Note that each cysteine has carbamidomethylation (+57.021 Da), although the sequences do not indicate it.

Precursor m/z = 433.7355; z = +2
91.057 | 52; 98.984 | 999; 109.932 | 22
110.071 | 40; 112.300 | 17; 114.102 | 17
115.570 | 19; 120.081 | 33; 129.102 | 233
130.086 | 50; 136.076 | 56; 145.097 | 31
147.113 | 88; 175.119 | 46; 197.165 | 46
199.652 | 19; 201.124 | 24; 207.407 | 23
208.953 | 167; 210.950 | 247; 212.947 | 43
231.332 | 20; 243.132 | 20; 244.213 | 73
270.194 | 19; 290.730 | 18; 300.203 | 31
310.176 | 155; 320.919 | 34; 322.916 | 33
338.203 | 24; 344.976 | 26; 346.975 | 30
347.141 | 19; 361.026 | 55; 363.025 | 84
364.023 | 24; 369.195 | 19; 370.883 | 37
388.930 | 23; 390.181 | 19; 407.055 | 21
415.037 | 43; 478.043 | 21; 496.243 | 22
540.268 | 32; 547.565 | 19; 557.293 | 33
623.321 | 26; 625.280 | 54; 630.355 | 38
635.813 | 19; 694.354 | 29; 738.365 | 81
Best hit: KLEADYK
Chance of being right: 0.99
Modified residues: none | Molecular formula: C39H63N9O13 | Error: +2.2 ppm | Matched intensity: 23% | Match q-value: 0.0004 | Protein: Receptor mediated endocytosis protein, putative (EHI_105270, C4M131) | Precursor neutral mass: 865.456 Da | Order taken from the database: A4-D5
Peak identities: y1-H2O = 129.102, y1-NH3 = 130.086, immonium Y = 136.076, y1 = 147.113, y2 = 310.176, y4 = 496.243, b5-NH3 = 540.268, b5 = 557.293, y5 = 625.280, y6 = 738.365

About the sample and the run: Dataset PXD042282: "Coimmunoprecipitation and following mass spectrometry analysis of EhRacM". The biological source of the sample is Entamoeba histolytica HM-1:IMSS. The sample: strain: HM-1:IMSS; material: trophozoites; genotype: HA-EhRacM overexpression; treatment: DSP crosslinking; medium: BIS medium; extract: anti-HA co-immunoprecipitation eluate. The digesting enzyme was trypsin. MS/MS acquired on Orbitrap Fusion Lumos.